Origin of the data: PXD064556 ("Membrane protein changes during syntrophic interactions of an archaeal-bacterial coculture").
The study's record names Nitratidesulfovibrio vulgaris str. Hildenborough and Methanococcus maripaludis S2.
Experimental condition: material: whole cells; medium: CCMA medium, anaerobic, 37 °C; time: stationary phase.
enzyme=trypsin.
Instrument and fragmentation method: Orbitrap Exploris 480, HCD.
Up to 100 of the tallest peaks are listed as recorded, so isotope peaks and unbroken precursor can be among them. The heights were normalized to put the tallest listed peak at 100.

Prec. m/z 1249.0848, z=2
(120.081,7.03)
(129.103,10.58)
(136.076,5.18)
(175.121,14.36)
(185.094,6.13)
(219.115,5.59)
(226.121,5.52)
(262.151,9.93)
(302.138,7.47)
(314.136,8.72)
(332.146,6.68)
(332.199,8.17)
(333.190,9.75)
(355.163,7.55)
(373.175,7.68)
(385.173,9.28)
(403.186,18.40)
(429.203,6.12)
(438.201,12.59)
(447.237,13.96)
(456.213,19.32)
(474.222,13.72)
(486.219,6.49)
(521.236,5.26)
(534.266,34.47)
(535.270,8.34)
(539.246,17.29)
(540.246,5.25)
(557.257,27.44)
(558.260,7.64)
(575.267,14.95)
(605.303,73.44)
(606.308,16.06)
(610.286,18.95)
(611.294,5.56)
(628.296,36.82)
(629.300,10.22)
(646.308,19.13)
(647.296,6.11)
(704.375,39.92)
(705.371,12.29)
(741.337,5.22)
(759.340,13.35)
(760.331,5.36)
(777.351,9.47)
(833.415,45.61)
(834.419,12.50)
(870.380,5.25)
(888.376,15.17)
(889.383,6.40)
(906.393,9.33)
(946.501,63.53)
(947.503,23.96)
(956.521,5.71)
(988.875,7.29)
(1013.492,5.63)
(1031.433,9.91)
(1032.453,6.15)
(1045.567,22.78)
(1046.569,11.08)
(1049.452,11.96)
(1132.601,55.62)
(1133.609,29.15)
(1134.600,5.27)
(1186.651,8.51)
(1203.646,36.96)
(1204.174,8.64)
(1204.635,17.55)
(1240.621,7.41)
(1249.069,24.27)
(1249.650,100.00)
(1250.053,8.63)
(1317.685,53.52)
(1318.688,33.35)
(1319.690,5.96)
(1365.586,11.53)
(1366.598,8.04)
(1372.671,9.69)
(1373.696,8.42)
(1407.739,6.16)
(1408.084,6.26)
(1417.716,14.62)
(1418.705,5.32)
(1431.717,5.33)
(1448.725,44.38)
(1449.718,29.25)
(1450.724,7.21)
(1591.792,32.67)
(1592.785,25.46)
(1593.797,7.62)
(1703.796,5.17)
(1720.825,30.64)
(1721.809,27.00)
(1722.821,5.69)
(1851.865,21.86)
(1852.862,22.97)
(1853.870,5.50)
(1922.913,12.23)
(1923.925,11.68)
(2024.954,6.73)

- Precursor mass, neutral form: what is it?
  Taking the proton mass 1.00728 off the m/z and then multiplying by 2 gives 2496.155 Da.

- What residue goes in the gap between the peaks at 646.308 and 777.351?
  Gap 131.043: methionine (M), residue mass 131.040.

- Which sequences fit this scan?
  TTEAATAMEE[+14.0157]MNASVLEVASNASR 0.90

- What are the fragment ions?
  175.121 y1, 185.094 b2-H2O, 262.151 y2, 302.138 int TEA, 314.136 b3-H2O, 332.146 b3, 333.190 y3, 373.175 int TEAA, 385.173 b4-H2O, 403.186 b4, 447.237 y4, 456.213 b5-H2O, 474.222 b5, 534.266 y5, 535.270 y5 iso1, 557.257 b6-H2O, 558.260 b6-H2O iso1, 575.267 b6, 605.303 y6, 606.308 y6 iso1, 628.296 b7-H2O, 629.300 b7-H2O iso1, 646.308 b7, 704.375 y7, 759.340 b8-H2O, 777.351 b8, 833.415 y8, 834.419 y8 iso1, 888.376 b9-H2O, 889.383 b9-H2O iso1, 906.393 b9, 946.501 y9, 947.503 y9 iso1, 1031.433 b10-H2O, 1045.567 y10, 1046.569 y10 iso1, 1049.452 b10, 1132.601 y11, 1133.609 y11 iso1, 1203.646 y12, 1317.685 y13, 1318.688 y13 iso1, 1319.690 y13 iso2, 1365.586 b13, 1366.598 b13 iso1, 1431.717 y14-NH3, 1448.725 y14, 1449.718 y14 iso1, 1450.724 y14 iso2, 1591.792 y15, 1592.785 y15 iso1, 1593.797 y15 iso2, 1703.796 y16-NH3, 1720.825 y16, 1851.865 y17, 1852.862 y17 iso1, 1853.870 y17 iso2, 1922.913 y18, 1923.925 y18 iso1

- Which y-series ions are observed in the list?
  y1, y2, y3, y4, y5, y6, y7, y8, y9, y10, y11, y12, y13, y14, y15, y16, y17 and y18.

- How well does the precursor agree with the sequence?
  Computed m/z 1249.0809, giving +3.1 ppm error.

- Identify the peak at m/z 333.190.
  You are looking at y3 at m/z 333.190, which corresponds to the last 3 residues (ASR), charge 1+.

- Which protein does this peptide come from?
  Methyl-accepting chemotaxis protein, putative (DVU_2309, Q729P1, Nitratidesulfovibrio vulgaris), residues 450 to 473.